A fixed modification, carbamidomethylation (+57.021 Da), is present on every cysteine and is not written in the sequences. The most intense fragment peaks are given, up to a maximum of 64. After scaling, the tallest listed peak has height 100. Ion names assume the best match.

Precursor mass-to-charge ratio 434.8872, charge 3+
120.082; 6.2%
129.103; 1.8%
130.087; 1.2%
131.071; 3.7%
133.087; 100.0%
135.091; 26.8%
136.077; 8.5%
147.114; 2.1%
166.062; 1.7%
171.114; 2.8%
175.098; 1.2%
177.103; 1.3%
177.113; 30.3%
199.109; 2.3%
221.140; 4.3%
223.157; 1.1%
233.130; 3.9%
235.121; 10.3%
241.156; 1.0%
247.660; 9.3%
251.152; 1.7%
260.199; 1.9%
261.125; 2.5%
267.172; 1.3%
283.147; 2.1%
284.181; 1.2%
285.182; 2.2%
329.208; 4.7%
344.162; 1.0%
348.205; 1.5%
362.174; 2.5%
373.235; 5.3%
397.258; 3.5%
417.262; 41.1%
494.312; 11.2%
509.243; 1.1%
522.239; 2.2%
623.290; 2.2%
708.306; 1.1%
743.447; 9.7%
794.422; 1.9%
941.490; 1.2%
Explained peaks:
m/z 147.114: y1 +K
m/z 260.199: y2 +I
m/z 397.258: y3 +H
m/z 494.312: y4 +P
m/z 247.660: y4^2
m/z 794.422: y7 +NAD
m/z 941.490: y8 +F
m/z 199.109: b2 +TP
m/z 362.174: b3 +Y
m/z 509.243: b4 +F
m/z 623.290: b5 +N
m/z 522.239: b9^2
m/z 129.103: y1-H2O
m/z 130.087: y1-NH3
m/z 344.162: b3-H2O
m/z 171.114: a2
m/z 120.082: F immonium
m/z 136.077: Y immonium
Candidate peptides:
1. TPYFNADPHIK, probability 99%
Chemical formula: C61H87N15O17
Theoretical neutral mass: 1301.6404 Da
Explained intensity: 20%
Backbone bonds with an ion: 8 of 10
Protein match: Protein PTCD3 homolog, mitochondrial-like (LOC113508484, A0A7E5X4M0)
Neutral mass: 1301.640 Da
Residues whose order the peaks leave open: T1-P2, A6-D7

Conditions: Species sampled: Trichoplusia ni. Sample details: strain: High Five cells; material: purified recombinant human UBR4/KCMF1/CALM1 complex with copurified insect proteins; extract: HisTrap affinity and size-exclusion purification. Proteins were cut into peptides with trypsin. The peptide ions were fragmented by HCD; the mass spectrometer was Orbitrap Exploris 480.